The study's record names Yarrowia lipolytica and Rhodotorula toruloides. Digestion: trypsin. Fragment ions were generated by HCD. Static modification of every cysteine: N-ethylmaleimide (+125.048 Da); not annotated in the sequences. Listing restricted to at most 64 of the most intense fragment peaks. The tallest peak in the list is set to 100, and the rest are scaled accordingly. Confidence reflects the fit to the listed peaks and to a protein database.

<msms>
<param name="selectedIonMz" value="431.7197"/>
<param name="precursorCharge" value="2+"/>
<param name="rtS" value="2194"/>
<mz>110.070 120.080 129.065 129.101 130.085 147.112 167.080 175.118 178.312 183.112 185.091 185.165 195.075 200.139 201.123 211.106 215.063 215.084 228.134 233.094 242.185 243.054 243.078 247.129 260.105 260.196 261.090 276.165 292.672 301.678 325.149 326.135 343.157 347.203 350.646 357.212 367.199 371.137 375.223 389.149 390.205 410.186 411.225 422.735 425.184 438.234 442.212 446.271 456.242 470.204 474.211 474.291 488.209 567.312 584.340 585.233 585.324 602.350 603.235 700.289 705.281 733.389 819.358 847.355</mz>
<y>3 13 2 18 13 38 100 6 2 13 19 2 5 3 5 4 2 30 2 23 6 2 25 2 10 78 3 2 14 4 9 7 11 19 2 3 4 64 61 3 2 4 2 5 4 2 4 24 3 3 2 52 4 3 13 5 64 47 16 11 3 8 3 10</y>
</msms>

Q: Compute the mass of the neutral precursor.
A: The calculation (m/z − 1.00728) × 2 returns 861.425 Da.

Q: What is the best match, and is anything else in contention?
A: EMQVDLK
Assignment confidence: near certain

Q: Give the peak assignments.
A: 260.20 y(2)+, 371.14 b(3)-H2O+, 585.32 y(5)-NH3+, 375.22 y(3)+, 474.29 y(4)+, 602.35 y(5)+, 147.11 y(1)+, 243.08 b(2)-H2O+, 233.09 a(2)+, 129.10 y(1)-H2O+, 603.24 b(5)+, 292.67 y(5)-H2O++, 584.34 y(5)-H2O+, 130.09 y(1)-NH3+, 260.11 int. MQ, 733.39 y(6)+, 242.19 y(2)-H2O+, 585.23 b(5)-H2O+, 367.20 y(6)++, 301.68 y(5)++, 488.21 b(4)+, 200.14 int. QV-CO, 389.15 b(3)+, 357.21 y(3)-H2O+, 261.09 b(2)+, 470.20 b(4)-H2O+, 456.24 int. QVDL, 228.13 int. QV

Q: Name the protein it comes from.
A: Glucose-6-phosphate 1-dehydrogenase (RHTO0S_09e01750g, A0A061B2U4, Rhodotorula toruloides), residues 188 to 194 (not unique: other genes encoding it, 3).

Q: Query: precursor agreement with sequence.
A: From the calculated m/z, 431.7206, an error of -2.0 ppm follows.

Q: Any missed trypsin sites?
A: No.